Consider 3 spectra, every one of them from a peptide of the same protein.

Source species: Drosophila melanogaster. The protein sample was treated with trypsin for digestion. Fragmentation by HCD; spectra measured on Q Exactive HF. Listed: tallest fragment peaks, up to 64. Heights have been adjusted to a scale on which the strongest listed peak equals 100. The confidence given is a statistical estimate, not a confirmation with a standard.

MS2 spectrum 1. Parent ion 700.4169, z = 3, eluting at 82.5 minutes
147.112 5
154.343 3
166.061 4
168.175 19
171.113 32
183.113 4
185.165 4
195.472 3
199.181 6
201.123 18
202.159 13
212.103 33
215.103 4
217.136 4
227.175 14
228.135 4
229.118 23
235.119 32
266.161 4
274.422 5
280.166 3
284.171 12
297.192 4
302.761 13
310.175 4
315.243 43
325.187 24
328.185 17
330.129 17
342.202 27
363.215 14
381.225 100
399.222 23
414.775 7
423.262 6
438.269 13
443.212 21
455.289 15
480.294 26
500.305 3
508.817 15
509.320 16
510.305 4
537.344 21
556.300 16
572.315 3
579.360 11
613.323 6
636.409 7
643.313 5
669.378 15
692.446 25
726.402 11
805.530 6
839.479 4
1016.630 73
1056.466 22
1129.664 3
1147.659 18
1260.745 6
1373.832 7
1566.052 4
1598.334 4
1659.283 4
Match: AVLDVDILLMPNILVVPHK [secure, 99%]
Peak labels:
147.112: y1
171.113: b2
199.181: internal-IL-CO
201.123: internal-LD-CO
212.103: internal-PN
215.103: internal-DV
227.175: internal-IL
228.135: internal-NI
229.118: internal-LD
235.119: internal-PH
266.161: y2-H2O
284.171: y2
325.187: internal-PNI
328.185: internal-VLD
330.129: internal-DVD
342.202: internal-DIL
363.215: y3-H2O
381.225: y3
399.222: b4
438.269: internal-PNIL
443.212: internal-LDVD
455.289: internal-DILL
480.294: y4
500.305: y9-NH3 2+
508.817: y9 2+
509.320: y9 2+ iso1
579.360: y5
613.323: b6
636.409: internal-PNILVV
692.446: y6
726.402: b7
805.530: y7
839.479: b8
1016.630: y9
1147.659: y10
1260.745: y11
1373.832: y12

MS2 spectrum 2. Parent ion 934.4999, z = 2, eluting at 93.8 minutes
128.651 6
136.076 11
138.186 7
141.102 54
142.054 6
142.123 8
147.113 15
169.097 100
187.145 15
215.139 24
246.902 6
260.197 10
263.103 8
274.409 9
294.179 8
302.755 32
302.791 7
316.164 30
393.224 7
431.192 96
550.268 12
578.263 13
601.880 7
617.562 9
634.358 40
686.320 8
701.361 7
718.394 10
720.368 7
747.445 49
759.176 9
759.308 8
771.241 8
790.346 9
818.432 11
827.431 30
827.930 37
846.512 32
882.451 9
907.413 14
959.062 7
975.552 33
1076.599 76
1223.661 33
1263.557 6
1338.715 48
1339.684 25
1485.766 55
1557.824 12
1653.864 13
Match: ITPAFDFTEVIC[+57.0215]TLLK [secure, 99%]
Peak labels:
141.102: internal-PA-CO
147.113: y1
169.097: internal-PA
187.145: a2
215.139: b2
260.197: y2
263.103: internal-FD
294.179: b3-H2O
316.164: internal-PAF
431.192: internal-PAFD
578.263: internal-PAFDF
634.358: y5
747.445: y6
818.432: y14-H2O 2+
827.431: y14 2+
827.930: y14 2+ iso1
846.512: y7
975.552: y8
1076.599: y9
1223.661: y10
1485.766: y12
1653.864: y14

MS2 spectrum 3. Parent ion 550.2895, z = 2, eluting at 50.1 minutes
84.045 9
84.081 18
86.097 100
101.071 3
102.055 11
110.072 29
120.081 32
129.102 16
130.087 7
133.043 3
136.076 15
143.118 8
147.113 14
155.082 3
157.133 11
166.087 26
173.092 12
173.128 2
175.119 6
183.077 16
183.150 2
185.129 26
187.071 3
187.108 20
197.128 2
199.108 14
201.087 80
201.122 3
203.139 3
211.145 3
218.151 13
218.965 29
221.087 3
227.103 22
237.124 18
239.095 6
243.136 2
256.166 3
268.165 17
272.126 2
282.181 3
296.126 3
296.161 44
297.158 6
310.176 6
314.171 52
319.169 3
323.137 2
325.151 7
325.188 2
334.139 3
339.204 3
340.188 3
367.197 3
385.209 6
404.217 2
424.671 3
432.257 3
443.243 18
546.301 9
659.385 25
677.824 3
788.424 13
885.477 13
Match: DVPELNLSGR [secure, 99%]
Peak labels:
84.045: imm. E-H2O
86.097: imm. L/I
102.055: imm. E
175.119: y1
187.108: a2
319.169: y3
340.188: internal-PEL
432.257: y4
443.243: y8 2+
546.301: y5
659.385: y6
788.424: y7
885.477: y8

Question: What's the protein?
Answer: Intermembrane lipid transfer protein Vps13 (Vps13, A1Z713).